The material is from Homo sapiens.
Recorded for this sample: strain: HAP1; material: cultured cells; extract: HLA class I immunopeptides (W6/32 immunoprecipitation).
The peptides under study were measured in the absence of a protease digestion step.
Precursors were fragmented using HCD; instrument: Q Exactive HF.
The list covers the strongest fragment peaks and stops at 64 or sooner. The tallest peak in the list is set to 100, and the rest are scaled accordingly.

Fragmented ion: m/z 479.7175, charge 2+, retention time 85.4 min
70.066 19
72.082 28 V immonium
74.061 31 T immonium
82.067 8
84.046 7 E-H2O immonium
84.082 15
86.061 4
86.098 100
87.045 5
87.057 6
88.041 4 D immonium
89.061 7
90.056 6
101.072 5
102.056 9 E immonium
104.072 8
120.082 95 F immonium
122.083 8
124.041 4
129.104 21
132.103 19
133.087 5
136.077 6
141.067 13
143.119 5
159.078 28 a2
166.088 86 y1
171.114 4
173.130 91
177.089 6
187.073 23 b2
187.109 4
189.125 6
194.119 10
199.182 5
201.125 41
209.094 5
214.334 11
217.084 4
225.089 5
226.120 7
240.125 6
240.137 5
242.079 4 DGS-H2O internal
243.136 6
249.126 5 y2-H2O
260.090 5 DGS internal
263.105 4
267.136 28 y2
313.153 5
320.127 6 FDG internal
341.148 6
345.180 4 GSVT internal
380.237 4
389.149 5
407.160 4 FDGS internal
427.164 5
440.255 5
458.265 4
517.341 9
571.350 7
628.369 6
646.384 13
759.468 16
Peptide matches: {"GEFDGSVTF": 0.90}
Formula: C43H59N9O16; Theoretical neutral mass: 957.4080 Da; Error: +13.0 ppm; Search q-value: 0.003; Protein's organism: Homo sapiens; Neutral mass: 957.420 Da; Order taken from the database: G1-E2, F3-V7